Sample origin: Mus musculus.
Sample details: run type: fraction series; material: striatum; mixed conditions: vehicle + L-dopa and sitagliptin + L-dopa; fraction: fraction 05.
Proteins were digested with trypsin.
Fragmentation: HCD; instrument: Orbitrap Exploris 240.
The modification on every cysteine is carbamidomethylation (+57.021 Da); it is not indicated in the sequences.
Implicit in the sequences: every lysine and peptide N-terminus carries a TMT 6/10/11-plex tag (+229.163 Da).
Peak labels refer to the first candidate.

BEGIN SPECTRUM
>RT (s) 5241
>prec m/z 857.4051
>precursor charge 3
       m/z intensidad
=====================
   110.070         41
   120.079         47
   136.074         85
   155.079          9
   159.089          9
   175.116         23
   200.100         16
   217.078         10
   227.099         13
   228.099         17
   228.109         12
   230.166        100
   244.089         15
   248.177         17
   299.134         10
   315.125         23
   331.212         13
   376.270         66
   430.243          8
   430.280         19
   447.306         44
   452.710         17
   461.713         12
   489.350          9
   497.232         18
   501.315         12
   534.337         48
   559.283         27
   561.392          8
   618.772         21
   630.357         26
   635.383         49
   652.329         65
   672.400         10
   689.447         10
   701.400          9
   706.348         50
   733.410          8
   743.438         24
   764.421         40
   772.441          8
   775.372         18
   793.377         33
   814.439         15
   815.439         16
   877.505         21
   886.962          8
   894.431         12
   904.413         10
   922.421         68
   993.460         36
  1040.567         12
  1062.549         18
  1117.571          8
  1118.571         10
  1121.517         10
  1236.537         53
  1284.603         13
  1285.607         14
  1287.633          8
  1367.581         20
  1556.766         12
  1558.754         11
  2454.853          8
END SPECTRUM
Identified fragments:
230.166 → cleaved tag
136.074 → imm Y
922.421 → b6
376.270 → y1
1236.537 → b9
706.348 → b4
635.383 → y4
534.337 → y3
120.079 → imm F
447.306 → y2
764.421 → y5
993.460 → b7
793.377 → b5
559.283 → b3
315.125 → int AQD
877.505 → y6
1367.581 → b10
430.280 → y2-17
775.372 → b5-18
200.100 → int AQ
244.089 → int QD
1285.607 → parent(2+)
1040.567 → y7
894.431 → a6
904.413 → b6-18
1121.517 → b8
217.078 → int SE
430.243 → b2
Best hit: AEEFSEAQDMYYLETSAK, probability 0.99
Modifications: only the fixed ones
Theoretical neutral mass: 2569.2300 Da
Error: -14.2 ppm
Bonds covered: 16 of 17
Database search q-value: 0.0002
Source protein: Ras-related protein Rab-30 (Rab30, Q923S9)
Position in protein: 137-154
Order not fixed by the main ion series: A1-E2